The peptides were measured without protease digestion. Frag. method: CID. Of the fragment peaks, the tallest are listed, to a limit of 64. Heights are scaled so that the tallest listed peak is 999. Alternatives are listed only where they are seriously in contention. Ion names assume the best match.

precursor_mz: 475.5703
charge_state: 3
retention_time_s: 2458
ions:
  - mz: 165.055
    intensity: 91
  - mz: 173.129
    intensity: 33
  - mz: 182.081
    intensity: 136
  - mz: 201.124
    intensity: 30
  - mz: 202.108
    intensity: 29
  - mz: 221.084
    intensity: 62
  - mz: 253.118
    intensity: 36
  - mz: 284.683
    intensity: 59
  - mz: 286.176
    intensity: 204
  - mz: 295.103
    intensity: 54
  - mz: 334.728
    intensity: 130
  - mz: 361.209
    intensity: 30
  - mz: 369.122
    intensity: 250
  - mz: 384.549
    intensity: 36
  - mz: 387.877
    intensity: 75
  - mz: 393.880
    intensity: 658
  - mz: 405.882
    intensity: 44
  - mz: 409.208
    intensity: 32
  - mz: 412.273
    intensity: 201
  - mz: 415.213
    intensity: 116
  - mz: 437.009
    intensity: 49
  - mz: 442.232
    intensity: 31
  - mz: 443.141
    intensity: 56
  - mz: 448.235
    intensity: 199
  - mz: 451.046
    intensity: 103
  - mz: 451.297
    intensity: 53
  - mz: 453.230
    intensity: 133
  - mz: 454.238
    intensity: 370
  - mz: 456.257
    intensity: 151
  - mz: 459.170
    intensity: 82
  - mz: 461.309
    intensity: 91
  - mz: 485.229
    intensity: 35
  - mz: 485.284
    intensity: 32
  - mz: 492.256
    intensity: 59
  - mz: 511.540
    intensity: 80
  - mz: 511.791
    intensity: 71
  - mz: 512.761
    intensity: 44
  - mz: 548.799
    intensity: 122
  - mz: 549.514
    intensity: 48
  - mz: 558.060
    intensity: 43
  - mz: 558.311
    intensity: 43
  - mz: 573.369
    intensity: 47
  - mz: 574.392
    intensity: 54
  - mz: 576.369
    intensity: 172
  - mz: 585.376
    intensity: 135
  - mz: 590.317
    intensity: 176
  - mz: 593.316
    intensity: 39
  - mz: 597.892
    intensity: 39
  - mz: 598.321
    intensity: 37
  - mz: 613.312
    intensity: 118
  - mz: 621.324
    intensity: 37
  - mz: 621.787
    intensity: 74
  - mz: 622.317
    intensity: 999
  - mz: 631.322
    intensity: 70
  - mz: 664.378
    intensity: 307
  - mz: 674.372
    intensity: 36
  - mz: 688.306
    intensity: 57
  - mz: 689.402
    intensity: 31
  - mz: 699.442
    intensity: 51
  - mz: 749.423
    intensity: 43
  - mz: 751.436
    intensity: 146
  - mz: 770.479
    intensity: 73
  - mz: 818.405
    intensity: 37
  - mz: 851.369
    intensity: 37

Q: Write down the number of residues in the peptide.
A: Length: 11 residues.

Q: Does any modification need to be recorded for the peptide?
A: Yes. Reportable: oxidation on M10.

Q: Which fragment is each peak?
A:
  182.081 y1 +Y
  485.229 y7 2+
  456.257 b4
  593.316 b5 +H
  361.209 b6 2+ +K
  492.256 b8 2+ +FD
  548.799 b9 2+ +L
  622.317 b10 2+ +M(+15.99)
  453.230 y7-CH4SO 2+
  613.312 b10-H2O 2+
  454.238 parent-CH4SO 3+

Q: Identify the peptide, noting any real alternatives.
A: {"ARLDHKFDLM(+15.99)Y": "very high"}